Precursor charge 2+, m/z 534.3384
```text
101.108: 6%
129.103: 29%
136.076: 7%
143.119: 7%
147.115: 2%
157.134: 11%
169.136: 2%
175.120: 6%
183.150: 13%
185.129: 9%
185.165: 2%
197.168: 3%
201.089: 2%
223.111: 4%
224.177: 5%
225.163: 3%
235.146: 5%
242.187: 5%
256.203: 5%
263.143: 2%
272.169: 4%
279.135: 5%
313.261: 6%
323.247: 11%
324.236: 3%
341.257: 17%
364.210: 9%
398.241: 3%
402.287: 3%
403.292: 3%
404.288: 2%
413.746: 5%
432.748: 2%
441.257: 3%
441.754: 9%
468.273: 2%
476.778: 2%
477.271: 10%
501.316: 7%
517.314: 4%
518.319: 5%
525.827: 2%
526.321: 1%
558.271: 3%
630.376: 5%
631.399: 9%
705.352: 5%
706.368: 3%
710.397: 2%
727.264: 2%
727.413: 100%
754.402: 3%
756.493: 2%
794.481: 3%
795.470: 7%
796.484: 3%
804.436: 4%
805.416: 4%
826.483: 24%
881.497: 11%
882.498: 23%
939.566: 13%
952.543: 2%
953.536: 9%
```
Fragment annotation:
- a(1), 101.11
- y(1), 175.12
- b(2)-18, 224.18
- b(2)-17, 225.16
- b(2), 242.19
- a(3), 313.26
- b(3)-18, 323.25
- b(3), 341.26
- y(7)^2+, 364.21
- y(8)^2+, 413.75
- y(5), 501.32
- prec-17^2+, 525.83
- y(7), 727.41
- y(8), 826.48
- y(9), 939.57
Candidates, best first:
#1 KLVPEGIVGR (0.99)
Formula: C48H86N14O13
Calculated monoisotopic mass: 1066.6499 Da
Intensity explained: 45%
Protein: Inosine-5'-monophosphate dehydrogenase (guaB, A0A4P6HQZ5)
Observed mass: 1066.662 Da
Order taken from the database: P4-E5, G6-G9

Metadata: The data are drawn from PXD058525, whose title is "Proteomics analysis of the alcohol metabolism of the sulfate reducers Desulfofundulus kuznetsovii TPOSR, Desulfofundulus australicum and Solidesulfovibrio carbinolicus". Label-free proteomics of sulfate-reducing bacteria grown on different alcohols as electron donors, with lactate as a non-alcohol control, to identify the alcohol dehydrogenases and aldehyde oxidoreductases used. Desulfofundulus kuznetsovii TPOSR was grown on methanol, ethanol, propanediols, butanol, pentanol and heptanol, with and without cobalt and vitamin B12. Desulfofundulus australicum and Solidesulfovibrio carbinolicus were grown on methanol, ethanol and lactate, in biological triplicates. Recorded for this sample: material: cells; genotype: wild type; treatment: electron donor: methanol; dose: 20 mM; medium: sulfate basal medium with cobalt and vitamin B12; time: mid-exponential phase. The enzyme used for digestion was trypsin. How were the spectra acquired? On Orbitrap Exploris 480, using HCD.